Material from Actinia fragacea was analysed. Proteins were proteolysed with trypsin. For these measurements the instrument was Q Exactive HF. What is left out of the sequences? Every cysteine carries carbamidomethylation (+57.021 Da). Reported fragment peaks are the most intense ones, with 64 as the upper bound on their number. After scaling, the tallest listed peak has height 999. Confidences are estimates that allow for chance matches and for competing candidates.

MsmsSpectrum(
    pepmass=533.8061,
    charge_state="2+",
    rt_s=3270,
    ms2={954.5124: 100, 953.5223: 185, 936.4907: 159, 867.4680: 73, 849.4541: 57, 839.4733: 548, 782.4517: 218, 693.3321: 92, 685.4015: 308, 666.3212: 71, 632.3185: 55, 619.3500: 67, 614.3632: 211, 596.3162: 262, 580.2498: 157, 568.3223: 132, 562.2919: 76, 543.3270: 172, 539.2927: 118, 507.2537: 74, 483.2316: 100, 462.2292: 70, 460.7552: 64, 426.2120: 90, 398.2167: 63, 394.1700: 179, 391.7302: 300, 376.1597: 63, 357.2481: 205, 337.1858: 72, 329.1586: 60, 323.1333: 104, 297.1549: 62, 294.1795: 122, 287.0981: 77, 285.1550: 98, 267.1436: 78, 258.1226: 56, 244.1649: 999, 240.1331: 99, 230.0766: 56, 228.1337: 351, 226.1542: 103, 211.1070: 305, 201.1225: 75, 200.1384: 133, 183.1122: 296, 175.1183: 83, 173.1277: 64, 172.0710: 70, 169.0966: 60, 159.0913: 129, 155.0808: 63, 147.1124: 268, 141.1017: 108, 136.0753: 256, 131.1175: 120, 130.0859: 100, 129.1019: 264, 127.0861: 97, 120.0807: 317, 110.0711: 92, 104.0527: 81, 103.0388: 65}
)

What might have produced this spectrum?
LNGPAAWLPK (prob. 99%)

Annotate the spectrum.
147.1124 (y1 +K) | 244.1649 (y2 +P) | 357.2481 (y3 +L) | 543.3270 (y4 +W) | 614.3632 (y5 +A) | 685.4015 (y6 +A) | 782.4517 (y7 +P) | 391.7302 (y7++) | 839.4733 (y8 +G) | 953.5223 (y9 +N) | 228.1337 (b2 +LN) | 285.1550 (b3 +G) | 129.1019 (y1-H2O) | 130.0859 (y1-NH3) | 226.1542 (y2-H2O) | 936.4907 (y9-NH3) | 211.1070 (b2-NH3) | 267.1436 (b3-H2O) | 507.2537 (b6-NH3) | 693.3321 (b7-NH3) | 200.1384 (a2) | 127.0861 (int GP-CO) | 141.1017 (int PA-CO) | 155.0808 (int GP) | 169.0966 (int PA) | 172.0710 (int NG) | 240.1331 (int PAA) | 258.1226 (int AW) | 297.1549 (int GPAA) | 329.1586 (int AAW) | 426.2120 (int PAAW) | 539.2927 (int PAAWL) | 159.0913 (immonium W)